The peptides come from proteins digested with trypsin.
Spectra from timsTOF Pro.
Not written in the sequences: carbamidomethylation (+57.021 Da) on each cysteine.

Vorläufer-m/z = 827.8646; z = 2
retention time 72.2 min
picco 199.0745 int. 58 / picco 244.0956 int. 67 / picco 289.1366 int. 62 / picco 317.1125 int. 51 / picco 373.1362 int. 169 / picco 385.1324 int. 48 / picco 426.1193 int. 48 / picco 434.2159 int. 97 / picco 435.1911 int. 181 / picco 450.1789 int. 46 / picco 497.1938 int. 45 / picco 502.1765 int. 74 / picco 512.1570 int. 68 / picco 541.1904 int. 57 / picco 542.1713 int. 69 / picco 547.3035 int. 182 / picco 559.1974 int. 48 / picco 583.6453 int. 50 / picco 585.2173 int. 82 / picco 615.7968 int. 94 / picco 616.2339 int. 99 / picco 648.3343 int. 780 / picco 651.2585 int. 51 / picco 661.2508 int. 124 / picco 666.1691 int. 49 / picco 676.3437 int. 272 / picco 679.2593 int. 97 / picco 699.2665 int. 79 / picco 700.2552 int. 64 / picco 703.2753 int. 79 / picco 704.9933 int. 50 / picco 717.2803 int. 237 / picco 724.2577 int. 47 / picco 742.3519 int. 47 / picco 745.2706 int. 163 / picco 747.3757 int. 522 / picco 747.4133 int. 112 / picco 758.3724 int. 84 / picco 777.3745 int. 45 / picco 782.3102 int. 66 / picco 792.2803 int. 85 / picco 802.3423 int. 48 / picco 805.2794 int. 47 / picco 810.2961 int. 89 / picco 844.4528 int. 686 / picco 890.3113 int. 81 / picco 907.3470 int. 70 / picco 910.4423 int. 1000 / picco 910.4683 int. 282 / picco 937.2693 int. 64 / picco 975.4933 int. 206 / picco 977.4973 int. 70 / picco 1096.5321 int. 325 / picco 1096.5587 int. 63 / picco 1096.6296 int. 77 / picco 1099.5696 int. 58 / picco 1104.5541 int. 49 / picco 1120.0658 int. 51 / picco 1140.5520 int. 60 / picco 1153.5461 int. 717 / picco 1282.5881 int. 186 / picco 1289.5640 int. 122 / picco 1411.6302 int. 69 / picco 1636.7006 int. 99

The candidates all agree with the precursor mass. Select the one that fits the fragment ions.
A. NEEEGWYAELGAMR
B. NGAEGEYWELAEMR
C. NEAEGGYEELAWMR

A
How many b and y ions does each candidate match? 14 for A, 1 for B and 2 for C.

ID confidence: 99%
Peak assignments: b2 (244.0956); y2-NH3 (289.1366); b3 (373.1362); y4 (434.2159); b4 (502.1765); b5-H2O (541.1904); b5-NH3 (542.1713); y5 (547.3035); b5 (559.1974); y6 (676.3437); a6 (717.2803); b6 (745.2706); y7 (747.3757); y8 (910.4423); y9 (1096.5321); y10 (1153.5461); y11 (1282.5881); y12 (1411.6302)
Apparently also in the isolation window: DGEFTEMPVPEQFK [z=2] - y5 (648.3343); b6 (679.2593); b7 (810.2961); y7 (844.4528); b8 (907.3470); y8 (975.4933)